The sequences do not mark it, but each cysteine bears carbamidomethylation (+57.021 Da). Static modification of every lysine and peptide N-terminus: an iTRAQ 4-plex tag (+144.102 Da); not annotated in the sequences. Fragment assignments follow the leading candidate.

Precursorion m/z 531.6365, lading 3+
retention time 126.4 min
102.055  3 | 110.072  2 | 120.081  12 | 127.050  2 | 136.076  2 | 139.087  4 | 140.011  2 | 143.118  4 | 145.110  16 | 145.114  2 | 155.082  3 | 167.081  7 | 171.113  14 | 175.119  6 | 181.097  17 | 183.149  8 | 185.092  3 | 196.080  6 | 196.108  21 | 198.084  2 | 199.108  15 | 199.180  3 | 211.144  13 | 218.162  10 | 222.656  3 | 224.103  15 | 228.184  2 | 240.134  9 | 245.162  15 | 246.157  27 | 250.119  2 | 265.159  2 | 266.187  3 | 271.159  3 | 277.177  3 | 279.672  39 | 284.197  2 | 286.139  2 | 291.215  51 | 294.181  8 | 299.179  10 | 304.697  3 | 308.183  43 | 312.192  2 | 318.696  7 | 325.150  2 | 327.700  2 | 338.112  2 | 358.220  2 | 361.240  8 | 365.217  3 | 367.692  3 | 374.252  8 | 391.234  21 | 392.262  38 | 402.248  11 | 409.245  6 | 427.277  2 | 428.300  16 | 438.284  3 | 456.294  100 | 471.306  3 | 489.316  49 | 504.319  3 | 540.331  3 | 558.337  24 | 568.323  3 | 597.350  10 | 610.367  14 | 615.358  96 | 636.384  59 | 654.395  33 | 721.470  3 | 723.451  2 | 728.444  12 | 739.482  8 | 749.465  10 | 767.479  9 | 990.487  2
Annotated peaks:
* 143.118 = int. IG-CO
* 145.110 = intact tag
* 171.113 = int. IG
* 181.097 = int. PT-H2O
* 183.149 = int. PL-CO
* 199.108 = int. PT
* 211.144 = int. PL
* 218.162 = a1
* 245.162 = y3(2+)
* 246.157 = b1
* 279.672 = y4-H3PO4(2+)
* 284.197 = int. IIG
* 291.215 = y1
* 294.181 = int. LPT-H2O
* 308.183 = y5-H3PO4(2+)
* 312.192 = int. LPT
* 338.112 = int. IGS(+79.97)
* 374.252 = y2-H2O
* 392.262 = y2
* 409.245 = int. PLPT
* 428.300 = a3
* 438.284 = b3-H2O
* 456.294 = b3
* 471.306 = y3-H2O
* 489.316 = y3
* 558.337 = y4-H3PO4
* 615.358 = y5-H3PO4
* 636.384 = b5-H2O
* 654.395 = b5
* 728.444 = y6-H3PO4
* 739.482 = a6
* 749.465 = b6-H2O
* 767.479 = b6
Candidate: TPLPTIIGS(+79.97)PTK
Certainty: confident, 99%
Theoretical neutral mass: 1591.8830 Da
Precursor mass error: +2.9 ppm
Backbone bonds with an ion: 7 of 11
From protein: Serine/threonine-protein kinase ULK2 (Ulk2, Q9QY01)
Taxon: Mus musculus
Measured neutral mass: 1591.888 Da
Order not fixed by the main ion series: P2-L3, P4-T5, I7-S9

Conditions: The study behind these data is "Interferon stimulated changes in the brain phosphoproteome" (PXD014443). Sample source (organism): Mus musculus. Conditions of this sample: material: primary astrocytes; extract: singly phosphorylated peptides; fraction: 2. Proteins were digested with trypsin. Spectra from Q Exactive.